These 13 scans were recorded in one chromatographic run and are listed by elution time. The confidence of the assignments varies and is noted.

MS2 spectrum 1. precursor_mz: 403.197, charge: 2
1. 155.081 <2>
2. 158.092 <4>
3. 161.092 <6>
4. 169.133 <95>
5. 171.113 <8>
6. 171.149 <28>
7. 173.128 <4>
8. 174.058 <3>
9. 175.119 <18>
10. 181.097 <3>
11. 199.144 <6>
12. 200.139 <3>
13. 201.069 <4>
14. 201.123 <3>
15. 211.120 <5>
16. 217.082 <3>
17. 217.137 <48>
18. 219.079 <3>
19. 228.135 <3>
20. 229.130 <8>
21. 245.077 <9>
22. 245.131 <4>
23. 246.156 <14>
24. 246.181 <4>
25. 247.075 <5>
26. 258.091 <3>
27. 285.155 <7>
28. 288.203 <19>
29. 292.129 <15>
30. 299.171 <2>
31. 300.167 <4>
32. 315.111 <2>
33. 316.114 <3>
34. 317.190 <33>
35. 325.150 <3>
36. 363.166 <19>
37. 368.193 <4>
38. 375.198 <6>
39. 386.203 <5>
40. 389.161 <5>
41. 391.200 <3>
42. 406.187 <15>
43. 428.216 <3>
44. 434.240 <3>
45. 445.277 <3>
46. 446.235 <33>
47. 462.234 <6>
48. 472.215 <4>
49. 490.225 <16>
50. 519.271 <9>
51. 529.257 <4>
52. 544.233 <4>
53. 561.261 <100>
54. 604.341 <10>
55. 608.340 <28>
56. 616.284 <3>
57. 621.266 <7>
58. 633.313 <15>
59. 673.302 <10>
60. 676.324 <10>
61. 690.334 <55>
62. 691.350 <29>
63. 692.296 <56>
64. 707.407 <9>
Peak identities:
246.156 y_2+
317.190 y_3+
446.235 y_4+
561.261 y_5+
692.296 y_6+
245.131 b_2+
229.130 y_2-NH3+
300.167 y_3-NH3+
544.233 y_5-NH3+
217.137 a_2+
316.114 DEA internal
472.215 DEAR internal
Potential peptides:
#1 LMDEARA, 90%

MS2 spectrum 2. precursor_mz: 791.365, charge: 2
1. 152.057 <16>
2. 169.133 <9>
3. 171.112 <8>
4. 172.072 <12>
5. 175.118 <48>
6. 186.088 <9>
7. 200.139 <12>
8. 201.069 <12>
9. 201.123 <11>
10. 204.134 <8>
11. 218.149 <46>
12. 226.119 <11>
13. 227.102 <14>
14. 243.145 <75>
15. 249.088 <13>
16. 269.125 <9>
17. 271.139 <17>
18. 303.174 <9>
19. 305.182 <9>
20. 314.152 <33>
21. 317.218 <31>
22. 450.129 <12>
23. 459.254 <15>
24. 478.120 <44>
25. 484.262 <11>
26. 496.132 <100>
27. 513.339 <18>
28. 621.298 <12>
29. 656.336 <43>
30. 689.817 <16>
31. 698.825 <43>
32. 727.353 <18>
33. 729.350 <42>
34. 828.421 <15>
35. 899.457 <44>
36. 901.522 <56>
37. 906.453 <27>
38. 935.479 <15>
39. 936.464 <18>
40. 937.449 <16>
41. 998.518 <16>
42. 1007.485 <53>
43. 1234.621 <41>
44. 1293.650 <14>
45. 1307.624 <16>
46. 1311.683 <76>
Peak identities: no assignments
Potential peptides: no reliable match

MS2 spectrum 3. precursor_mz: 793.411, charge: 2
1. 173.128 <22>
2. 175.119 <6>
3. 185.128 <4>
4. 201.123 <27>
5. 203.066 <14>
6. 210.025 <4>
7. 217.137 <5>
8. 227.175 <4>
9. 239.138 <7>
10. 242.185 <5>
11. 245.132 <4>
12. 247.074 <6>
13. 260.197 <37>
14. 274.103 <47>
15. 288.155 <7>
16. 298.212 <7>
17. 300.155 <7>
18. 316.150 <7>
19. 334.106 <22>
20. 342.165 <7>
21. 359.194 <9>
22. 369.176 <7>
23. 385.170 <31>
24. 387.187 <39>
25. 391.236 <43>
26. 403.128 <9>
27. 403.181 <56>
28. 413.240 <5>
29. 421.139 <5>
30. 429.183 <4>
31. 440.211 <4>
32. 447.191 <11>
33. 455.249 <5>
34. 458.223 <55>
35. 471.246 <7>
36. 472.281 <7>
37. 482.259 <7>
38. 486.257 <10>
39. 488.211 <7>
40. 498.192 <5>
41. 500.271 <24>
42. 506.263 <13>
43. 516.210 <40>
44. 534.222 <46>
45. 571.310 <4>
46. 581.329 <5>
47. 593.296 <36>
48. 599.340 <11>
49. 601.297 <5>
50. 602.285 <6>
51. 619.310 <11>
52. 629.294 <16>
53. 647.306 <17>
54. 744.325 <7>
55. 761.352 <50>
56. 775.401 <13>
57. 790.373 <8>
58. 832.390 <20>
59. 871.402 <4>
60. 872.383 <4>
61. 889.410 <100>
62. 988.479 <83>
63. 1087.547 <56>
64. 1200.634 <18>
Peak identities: no assignments
Potential peptides: unidentified
Several fragments fit a peptide of similar m/z: SDALLVVGAPNSSNSR (2+, m/z 793.91): y_1+ 175.119, b_2+ 203.066, b_3+ 274.103, b_4+ 387.187, b_5+ 500.271, b_6+ 599.340, y_7+ 761.352, y_8+ 832.390, y_9+ 889.410, y_10+ 988.479, y_11+ 1087.547, y_12+ 1200.634

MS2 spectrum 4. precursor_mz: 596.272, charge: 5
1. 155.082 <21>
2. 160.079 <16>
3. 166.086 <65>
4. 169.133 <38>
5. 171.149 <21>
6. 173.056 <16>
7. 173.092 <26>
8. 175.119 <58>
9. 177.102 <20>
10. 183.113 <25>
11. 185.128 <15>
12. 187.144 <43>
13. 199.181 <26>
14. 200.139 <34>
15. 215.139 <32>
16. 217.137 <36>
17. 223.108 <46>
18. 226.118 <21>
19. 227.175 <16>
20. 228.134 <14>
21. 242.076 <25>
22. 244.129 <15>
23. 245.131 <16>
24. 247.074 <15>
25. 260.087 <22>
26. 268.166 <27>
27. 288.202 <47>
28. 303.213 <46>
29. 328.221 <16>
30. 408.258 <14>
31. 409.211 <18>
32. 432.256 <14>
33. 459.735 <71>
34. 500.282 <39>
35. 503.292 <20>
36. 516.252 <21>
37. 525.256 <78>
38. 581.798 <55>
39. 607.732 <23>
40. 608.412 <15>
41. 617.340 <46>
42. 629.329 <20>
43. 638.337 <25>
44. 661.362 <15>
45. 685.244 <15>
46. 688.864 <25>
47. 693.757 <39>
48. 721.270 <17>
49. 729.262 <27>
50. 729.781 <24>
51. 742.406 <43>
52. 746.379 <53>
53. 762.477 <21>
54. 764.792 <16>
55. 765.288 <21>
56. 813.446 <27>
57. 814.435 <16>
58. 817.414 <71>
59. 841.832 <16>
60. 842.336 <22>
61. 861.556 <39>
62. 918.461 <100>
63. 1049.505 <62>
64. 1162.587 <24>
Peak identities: no assignments
Potential peptides: unidentified

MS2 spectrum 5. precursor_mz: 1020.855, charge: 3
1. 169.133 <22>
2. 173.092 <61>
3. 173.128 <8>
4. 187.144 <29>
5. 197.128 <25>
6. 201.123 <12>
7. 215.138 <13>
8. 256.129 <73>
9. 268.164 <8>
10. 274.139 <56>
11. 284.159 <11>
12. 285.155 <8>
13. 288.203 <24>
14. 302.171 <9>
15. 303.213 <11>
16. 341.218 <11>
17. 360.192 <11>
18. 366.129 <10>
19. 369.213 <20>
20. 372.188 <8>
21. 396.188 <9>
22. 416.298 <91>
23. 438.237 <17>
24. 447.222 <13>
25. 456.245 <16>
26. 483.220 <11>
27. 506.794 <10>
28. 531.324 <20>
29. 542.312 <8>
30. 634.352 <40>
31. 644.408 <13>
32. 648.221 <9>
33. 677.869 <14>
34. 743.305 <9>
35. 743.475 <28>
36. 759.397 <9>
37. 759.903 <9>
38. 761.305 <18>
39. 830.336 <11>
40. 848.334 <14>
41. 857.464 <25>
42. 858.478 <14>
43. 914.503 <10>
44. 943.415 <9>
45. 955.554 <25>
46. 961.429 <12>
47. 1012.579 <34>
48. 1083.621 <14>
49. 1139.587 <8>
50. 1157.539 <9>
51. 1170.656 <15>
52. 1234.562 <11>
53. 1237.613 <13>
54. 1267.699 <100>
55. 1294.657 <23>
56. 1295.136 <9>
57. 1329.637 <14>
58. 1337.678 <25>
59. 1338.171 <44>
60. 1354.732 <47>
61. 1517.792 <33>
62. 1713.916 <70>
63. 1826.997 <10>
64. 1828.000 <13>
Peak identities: no assignments
Potential peptides: no peptide assigned

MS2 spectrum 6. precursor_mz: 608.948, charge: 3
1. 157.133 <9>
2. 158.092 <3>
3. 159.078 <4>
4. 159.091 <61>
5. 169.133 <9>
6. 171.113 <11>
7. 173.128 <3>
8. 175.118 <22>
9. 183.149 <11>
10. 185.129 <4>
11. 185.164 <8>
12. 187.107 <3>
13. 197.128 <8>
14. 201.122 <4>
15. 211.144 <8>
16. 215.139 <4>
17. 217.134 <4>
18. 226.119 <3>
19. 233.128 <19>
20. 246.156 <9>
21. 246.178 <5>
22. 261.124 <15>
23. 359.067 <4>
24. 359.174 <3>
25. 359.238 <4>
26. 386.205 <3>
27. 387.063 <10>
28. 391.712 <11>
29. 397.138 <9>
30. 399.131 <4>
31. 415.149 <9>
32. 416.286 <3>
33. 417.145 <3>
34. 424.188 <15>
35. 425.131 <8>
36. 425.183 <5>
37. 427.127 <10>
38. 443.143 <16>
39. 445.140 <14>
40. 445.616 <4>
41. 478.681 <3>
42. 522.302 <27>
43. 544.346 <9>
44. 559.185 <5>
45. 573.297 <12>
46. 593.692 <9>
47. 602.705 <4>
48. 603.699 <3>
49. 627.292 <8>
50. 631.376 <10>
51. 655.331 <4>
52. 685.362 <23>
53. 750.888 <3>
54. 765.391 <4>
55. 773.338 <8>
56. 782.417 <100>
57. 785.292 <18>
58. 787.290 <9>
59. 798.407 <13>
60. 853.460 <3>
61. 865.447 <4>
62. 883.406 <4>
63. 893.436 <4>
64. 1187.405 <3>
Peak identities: no assignments
Potential peptides: no reliable match

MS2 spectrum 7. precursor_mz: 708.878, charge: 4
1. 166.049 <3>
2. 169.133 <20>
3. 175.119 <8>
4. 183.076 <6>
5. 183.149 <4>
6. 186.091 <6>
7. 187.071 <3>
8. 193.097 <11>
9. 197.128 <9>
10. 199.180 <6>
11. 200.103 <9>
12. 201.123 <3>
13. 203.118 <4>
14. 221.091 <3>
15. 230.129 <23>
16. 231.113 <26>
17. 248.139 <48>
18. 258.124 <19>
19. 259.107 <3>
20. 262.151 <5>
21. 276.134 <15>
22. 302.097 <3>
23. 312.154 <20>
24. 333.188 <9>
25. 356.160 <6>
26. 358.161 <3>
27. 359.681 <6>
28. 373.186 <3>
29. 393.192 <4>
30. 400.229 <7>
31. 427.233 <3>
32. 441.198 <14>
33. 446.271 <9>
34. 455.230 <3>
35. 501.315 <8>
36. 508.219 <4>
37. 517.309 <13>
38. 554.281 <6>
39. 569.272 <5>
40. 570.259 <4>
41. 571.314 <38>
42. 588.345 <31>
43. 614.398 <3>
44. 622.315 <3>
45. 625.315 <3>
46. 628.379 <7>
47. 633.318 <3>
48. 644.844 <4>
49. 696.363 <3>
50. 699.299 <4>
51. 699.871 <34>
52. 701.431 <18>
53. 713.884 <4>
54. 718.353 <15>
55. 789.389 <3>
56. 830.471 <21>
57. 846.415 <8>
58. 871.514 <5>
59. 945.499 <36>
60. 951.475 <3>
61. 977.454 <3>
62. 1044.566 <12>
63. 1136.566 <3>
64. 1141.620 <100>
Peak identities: no assignments
Potential peptides: unassigned
Several fragments fit a peptide of similar m/z: GEDLAQAMSLEMGAPIDMSR (3+, m/z 707.99): y_1+ 175.119, b_2+ 187.071, y_2+ 262.151, b_3+ 302.097, y_3+ 393.192, y_4+ 508.219, y_6+ 718.353, y_7+ 789.389, y_8+ 846.415, y_9+ 977.454

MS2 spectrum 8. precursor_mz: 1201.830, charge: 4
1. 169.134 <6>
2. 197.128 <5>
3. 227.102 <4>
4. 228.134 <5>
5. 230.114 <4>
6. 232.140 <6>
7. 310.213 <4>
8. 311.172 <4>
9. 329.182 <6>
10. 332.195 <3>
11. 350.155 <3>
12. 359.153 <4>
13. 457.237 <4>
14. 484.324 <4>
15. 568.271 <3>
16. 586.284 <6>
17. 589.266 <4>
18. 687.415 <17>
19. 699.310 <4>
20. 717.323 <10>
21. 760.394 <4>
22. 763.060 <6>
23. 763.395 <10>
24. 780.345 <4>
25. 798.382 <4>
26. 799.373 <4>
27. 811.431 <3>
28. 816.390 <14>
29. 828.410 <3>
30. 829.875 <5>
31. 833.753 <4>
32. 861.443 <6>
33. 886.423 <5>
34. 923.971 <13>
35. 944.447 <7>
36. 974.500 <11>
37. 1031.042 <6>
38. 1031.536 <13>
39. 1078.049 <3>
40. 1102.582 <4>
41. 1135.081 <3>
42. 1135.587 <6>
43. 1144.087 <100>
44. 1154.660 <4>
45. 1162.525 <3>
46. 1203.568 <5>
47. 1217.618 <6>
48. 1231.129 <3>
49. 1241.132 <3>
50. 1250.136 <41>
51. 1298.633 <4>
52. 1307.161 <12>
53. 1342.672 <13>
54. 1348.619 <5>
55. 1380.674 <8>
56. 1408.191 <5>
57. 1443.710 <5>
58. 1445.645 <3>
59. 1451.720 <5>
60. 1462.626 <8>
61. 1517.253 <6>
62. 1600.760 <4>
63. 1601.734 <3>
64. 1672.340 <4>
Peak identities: no assignments
Potential peptides: no confident match

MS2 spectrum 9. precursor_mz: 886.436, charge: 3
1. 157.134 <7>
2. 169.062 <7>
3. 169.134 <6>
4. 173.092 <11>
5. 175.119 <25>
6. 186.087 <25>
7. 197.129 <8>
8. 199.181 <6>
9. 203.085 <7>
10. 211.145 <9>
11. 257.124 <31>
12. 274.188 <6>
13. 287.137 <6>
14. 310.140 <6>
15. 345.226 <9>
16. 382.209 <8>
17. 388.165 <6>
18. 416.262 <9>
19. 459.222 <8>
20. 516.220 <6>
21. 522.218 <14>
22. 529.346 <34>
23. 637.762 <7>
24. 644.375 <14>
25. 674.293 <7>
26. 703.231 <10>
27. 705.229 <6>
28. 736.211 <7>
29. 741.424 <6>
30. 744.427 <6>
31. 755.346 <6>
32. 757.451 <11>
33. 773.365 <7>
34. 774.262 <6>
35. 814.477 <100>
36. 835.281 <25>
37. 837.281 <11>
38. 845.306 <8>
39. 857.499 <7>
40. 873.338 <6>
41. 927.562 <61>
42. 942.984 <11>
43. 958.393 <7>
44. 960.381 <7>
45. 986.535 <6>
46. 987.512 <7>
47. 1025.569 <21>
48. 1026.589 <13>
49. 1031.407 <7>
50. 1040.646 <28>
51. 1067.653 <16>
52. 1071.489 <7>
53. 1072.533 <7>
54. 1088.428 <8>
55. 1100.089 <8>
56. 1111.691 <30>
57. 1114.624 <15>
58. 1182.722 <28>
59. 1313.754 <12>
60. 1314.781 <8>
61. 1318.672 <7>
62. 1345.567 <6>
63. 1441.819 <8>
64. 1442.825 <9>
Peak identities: no assignments
Potential peptides: no confident match

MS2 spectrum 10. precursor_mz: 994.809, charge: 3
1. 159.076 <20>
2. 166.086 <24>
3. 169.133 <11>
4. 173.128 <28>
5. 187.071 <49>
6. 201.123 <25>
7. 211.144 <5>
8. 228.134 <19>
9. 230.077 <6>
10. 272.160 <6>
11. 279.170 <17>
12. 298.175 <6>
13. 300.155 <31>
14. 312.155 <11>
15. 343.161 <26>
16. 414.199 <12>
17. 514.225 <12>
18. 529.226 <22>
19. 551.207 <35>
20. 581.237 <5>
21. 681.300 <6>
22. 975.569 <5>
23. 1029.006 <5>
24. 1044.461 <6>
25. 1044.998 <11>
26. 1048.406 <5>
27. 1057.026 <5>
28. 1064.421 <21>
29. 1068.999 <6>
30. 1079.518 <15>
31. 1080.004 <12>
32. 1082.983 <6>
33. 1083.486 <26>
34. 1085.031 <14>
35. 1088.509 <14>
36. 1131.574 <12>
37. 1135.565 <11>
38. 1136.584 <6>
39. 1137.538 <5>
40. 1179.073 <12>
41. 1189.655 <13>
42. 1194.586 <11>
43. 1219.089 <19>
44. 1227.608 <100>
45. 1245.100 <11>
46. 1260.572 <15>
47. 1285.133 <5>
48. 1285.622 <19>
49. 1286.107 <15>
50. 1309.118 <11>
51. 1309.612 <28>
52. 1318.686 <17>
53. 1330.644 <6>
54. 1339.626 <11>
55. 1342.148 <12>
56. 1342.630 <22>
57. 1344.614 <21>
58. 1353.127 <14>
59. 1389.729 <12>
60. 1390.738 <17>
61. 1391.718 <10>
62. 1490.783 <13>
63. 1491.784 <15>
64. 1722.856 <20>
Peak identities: no assignments
Potential peptides: unknown

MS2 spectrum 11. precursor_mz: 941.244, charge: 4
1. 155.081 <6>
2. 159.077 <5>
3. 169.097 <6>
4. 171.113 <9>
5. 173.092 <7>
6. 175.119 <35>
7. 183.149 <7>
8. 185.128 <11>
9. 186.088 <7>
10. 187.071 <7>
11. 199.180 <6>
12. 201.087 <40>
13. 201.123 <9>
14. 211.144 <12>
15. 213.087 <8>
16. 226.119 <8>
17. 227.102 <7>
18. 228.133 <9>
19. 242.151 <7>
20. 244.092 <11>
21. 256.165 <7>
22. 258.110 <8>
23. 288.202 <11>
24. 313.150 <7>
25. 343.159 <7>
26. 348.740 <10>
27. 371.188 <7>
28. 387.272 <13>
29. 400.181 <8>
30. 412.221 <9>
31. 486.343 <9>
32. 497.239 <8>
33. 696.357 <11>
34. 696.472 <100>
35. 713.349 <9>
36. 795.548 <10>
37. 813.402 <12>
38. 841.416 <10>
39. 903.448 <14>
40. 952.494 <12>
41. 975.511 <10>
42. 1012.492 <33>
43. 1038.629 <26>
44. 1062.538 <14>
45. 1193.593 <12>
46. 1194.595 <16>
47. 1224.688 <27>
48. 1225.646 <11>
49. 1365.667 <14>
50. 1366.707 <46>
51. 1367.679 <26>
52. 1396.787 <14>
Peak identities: no assignments
Potential peptides: no reliable match

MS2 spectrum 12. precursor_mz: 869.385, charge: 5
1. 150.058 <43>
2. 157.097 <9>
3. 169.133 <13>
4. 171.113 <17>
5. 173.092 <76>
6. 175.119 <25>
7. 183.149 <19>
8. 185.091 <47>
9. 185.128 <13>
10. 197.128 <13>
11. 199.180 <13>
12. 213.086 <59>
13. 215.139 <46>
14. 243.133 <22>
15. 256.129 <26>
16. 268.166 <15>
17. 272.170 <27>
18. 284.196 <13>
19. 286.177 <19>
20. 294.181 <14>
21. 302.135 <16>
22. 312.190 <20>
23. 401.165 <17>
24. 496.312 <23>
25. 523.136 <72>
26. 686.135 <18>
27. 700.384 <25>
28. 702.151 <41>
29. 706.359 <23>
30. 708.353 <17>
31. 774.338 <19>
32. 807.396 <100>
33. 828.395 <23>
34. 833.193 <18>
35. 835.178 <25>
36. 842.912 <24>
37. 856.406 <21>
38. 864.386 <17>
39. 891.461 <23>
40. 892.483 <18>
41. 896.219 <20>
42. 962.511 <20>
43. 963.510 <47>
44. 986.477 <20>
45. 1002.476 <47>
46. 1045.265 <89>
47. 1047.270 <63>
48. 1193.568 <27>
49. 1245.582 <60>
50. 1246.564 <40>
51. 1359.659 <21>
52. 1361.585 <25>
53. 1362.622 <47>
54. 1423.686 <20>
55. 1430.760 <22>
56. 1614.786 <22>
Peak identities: no assignments
Potential peptides: no peptide assigned

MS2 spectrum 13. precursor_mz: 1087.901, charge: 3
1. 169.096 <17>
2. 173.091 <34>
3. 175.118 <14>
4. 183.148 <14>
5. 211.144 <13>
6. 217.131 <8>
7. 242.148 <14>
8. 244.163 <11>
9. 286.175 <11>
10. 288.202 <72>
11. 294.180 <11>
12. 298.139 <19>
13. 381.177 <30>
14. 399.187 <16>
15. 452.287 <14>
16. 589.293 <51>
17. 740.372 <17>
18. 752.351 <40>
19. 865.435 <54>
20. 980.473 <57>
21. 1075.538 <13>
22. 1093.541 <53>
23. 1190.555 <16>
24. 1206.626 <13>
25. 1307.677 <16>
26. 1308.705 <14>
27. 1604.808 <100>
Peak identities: no assignments
Potential peptides: no confident match

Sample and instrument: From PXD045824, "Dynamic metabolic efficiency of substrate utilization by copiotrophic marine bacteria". The study covers Alteromonas macleodii and Ruegeria pomeroyi DSS-3. Recorded for this sample: strain: DSS-3; material: cells; medium: acetate. Digestion enzyme: trypsin. For these measurements the instrument was Orbitrap Fusion.